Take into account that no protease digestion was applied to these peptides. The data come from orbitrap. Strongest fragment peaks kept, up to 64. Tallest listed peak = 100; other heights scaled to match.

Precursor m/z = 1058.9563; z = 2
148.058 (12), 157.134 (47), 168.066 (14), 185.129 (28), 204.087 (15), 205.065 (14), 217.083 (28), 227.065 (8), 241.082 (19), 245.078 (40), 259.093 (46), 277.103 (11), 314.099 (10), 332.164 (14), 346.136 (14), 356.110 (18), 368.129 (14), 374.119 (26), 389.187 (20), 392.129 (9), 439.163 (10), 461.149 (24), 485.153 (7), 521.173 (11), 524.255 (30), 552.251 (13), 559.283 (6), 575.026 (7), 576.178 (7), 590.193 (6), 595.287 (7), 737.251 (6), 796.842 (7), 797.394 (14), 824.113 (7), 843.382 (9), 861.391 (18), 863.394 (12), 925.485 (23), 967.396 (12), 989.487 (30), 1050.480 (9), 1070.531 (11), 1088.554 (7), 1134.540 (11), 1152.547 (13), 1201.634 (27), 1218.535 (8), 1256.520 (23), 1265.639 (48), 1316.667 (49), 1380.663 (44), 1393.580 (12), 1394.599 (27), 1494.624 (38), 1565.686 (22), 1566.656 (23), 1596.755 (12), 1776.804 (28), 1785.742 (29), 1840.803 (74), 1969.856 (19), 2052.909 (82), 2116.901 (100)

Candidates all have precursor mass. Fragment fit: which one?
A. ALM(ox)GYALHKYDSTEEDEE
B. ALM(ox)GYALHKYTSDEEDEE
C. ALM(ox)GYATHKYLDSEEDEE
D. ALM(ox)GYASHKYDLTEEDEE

Candidate C. Matched b and y ion counts: 15 for A, 16 for B, 22 for C and 15 for D.

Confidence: almost certain, 99%
Explained peaks:
148.058 y_1
277.103 y_2
392.129 y_3
521.173 y_4
737.251 y_6
1256.520 y_10
1393.580 y_11
1494.624 y_12
1785.742 y_15
185.129 b_2
332.164 b_3
389.187 b_4
552.251 b_5
861.391 b_8
989.487 b_9
1152.547 b_10
1265.639 b_11
1380.663 b_12
1596.755 b_14
863.394 b_15^2
1840.803 b_16
1969.856 b_17
259.093 y_2-H2O
374.119 y_3-H2O
797.394 b_8-CH4SO
843.382 b_8-H2O
925.485 b_9-CH4SO
1088.554 b_10-CH4SO
1134.540 b_10-H2O
1201.634 b_11-CH4SO
1316.667 b_12-CH4SO
1776.804 b_16-CH4SO
157.134 a_2
524.255 a_5
2116.901 p
205.065 int(M(ox)G)
217.083 int(SE)
227.065 int(ED-H2O)
245.078 int(ED)
368.129 int(M(ox)GY)
439.163 int(M(ox)GYA)
461.149 int(DSEE)